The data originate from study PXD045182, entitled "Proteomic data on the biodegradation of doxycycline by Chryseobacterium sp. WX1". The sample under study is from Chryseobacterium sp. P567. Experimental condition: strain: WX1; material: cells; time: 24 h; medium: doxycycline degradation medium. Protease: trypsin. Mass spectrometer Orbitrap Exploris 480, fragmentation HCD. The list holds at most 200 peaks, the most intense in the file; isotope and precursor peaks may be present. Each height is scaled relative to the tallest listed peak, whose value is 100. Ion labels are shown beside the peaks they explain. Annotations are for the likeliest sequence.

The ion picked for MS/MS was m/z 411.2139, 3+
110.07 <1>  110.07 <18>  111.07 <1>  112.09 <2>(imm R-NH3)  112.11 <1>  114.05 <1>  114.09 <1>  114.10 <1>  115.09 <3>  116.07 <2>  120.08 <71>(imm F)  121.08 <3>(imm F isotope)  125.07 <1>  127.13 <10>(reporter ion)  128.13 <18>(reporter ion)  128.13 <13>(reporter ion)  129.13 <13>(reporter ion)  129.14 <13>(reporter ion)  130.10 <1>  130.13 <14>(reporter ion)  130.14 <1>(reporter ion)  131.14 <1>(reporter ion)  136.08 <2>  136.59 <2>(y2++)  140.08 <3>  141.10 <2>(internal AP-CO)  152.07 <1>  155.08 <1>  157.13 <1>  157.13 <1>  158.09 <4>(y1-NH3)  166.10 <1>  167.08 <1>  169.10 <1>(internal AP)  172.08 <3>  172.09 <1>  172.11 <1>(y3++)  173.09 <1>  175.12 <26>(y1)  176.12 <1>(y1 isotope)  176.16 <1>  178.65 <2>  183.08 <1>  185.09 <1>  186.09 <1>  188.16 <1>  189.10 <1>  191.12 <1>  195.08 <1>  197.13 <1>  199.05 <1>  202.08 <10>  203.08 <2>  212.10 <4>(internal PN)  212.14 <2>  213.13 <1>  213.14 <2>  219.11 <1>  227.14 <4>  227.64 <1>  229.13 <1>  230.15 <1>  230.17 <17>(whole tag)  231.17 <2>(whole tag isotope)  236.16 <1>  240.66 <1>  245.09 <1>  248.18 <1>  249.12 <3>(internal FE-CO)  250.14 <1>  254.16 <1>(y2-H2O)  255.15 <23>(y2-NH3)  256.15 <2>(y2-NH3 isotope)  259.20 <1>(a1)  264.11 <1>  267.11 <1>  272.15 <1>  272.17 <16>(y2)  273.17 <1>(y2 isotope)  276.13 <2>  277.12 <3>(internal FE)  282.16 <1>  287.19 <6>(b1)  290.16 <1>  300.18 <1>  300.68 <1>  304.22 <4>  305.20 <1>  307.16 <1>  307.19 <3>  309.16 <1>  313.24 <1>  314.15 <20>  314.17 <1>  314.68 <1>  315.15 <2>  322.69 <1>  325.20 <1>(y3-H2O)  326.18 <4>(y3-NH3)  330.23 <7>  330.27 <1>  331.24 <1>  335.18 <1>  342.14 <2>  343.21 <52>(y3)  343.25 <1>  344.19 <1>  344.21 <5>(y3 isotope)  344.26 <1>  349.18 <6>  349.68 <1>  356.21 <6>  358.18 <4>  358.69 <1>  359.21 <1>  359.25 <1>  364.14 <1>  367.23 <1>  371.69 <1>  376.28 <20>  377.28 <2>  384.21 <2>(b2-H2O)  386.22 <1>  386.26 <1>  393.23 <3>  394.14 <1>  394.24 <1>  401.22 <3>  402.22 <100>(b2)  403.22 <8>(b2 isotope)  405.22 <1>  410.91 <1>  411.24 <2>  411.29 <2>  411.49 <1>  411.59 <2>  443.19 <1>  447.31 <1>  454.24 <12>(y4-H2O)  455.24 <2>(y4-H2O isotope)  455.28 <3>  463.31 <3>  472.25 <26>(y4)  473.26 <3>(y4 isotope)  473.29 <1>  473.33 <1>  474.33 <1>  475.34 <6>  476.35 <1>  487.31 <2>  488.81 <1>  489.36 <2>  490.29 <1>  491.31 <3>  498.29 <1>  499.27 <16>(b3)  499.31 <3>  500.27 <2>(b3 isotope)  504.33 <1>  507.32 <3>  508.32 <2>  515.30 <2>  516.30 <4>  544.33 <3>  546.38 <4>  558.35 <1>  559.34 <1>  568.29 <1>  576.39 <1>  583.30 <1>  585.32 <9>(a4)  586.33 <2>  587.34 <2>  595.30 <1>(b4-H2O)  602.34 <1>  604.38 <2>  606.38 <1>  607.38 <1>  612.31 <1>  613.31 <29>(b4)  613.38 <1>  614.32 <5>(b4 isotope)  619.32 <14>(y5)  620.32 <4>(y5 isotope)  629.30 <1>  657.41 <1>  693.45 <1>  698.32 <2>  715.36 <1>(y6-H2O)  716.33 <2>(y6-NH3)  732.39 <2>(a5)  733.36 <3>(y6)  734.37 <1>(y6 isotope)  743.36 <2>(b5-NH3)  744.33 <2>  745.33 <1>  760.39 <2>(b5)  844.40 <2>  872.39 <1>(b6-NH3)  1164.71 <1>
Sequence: [TMT6plex]-GDPNFEAPR (99%)
Modified residues: a TMT 6/10/11-plex tag on the N-terminus
Calculated monoisotopic mass: 1230.6196 Da
Backbone bonds with an ion: 8 of 8
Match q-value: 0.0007
Residues the ladder does not order: none